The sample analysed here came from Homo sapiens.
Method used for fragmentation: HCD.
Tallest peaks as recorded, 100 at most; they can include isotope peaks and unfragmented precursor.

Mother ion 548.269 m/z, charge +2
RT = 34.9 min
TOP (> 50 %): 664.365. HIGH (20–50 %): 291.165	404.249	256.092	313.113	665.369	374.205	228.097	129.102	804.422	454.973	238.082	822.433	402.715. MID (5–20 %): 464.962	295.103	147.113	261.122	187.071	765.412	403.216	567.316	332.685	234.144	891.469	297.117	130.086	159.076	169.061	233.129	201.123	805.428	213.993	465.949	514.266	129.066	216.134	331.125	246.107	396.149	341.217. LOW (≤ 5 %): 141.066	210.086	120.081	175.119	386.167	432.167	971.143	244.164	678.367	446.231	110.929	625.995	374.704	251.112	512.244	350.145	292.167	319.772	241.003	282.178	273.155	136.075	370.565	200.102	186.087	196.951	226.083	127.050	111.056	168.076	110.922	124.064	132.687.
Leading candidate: (+42.01)-GSSGTPYLGSK - very high, 99%
Modifications: acetylation on the N-terminus
Molecular formula: C47H74N12O18
Matched intensity: 69%
Source protein: Protein LSM14 homolog B (LSM14B, Q9BX40)
Residues: 3-13
Organism: Homo sapiens
Precursor neutral mass: 1094.523 Da
Order not fixed by the main ion series: G1-S2
Explained peaks: y1 147.113; y2 234.144; y3 291.165; y4 404.249; y5 567.316; y6 664.365; y6(2+) 332.685; y7 765.412; y8 822.433; b2 187.071; b4 331.125; b5 432.167; y1-H2O 129.102; y1-NH3 130.086; y2-H2O 216.134; y3-H2O 273.155; y7-H2O(2+) 374.205; y8-H2O 804.422; y8-H2O(2+) 402.715; y9-H2O(2+) 446.231; b2-H2O 169.061; b3-H2O 256.092; b4-H2O 313.113; a2 159.076; a3 246.107; internal PY-CO 233.129; internal PY 261.122; imm(Y) 136.075; y3 isotope 292.167; y7-H2O(2+) isotope 374.704; y8-H2O(2+) isotope 403.216; y6 isotope 665.369; y8-H2O isotope 805.428